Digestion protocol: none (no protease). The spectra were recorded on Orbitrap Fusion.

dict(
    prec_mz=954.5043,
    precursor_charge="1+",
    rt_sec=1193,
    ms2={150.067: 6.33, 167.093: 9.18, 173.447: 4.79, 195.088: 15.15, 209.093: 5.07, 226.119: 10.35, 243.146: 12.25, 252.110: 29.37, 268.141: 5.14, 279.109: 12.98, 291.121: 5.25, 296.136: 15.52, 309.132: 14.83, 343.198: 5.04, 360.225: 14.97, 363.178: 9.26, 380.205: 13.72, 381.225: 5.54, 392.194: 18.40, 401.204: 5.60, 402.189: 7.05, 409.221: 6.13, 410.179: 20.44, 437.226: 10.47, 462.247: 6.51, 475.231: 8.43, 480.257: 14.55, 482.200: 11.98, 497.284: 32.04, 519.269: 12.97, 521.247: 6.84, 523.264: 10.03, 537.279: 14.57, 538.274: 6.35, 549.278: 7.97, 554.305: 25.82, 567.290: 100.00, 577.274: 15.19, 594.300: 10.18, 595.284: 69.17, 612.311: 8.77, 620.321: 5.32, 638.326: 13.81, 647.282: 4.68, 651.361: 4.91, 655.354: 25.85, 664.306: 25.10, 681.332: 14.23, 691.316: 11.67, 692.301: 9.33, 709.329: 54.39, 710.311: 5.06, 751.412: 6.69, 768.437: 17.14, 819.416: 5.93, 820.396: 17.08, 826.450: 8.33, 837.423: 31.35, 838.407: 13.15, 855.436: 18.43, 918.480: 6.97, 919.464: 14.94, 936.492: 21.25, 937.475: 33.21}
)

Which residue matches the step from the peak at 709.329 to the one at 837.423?
Peak-to-peak difference 128.094; matches lysine (K), residue mass 128.095.

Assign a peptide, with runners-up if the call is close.
GEITGHNKV - 99%

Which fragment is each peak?
167.093: internal GH-CO | 195.088: internal GH | 243.146: internal NK | 252.110: internal HN | 296.136: internal TGH | 309.132: internal GHN | 360.225: y3 | 380.205: internal HNK | 401.204: b4 | 409.221: internal ITGH | 410.179: internal TGHN | 437.226: internal GHNK | 480.257: y4-NH3 | 497.284: y4 | 537.279: y5-NH3 | 554.305: y5 | 567.290: a6 | 577.274: b6-H2O | 595.284: b6 | 638.326: y6-NH3 | 655.354: y6 | 681.332: a7 | 691.316: b7-H2O | 692.301: b7-NH3 | 709.329: b7 | 751.412: y7-NH3 | 768.437: y7 | 819.416: b8-H2O | 820.396: b8-NH3 | 837.423: b8 | 936.492: parent-H2O | 937.475: parent-NH3

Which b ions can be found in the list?
b4, b6, b7 and b8.

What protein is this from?
WD repeat-containing protein 1 (WDR1, O75083), residues 140 to 148.